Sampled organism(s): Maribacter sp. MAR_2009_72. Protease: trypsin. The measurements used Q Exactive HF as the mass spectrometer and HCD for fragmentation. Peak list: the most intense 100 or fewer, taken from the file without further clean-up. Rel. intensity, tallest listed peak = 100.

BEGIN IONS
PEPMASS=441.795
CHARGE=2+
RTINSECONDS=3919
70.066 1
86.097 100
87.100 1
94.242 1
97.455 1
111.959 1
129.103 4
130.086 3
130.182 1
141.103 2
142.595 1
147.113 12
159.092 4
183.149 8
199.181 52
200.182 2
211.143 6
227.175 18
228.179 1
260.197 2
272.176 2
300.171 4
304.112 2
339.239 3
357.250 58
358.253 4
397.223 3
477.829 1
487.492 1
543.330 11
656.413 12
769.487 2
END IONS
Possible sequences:
1) LLLWPIK | confident
Modifications: none; Calculated monoisotopic mass: 881.5739 Da; Matched intensity: 95%; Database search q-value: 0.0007; Measured neutral mass: 881.575 Da
Assigned peaks: 70.066 = imm. P, 86.097 = imm. L/I, 87.100 = imm. L/I isotope, 129.103 = y1-H2O, 130.086 = y1-NH3, 147.113 = y1, 159.092 = imm. W, 183.149 = int(PI-CO), 199.181 = a2, 200.182 = a2 isotope, 211.143 = int(PI), 227.175 = b2, 228.179 = b2 isotope, 260.197 = y2, 272.176 = int(LW-CO), 300.171 = int(LW), 339.239 = y3-H2O, 357.250 = y3, 358.253 = y3 isotope, 397.223 = int(LWP), 543.330 = y4, 656.413 = y5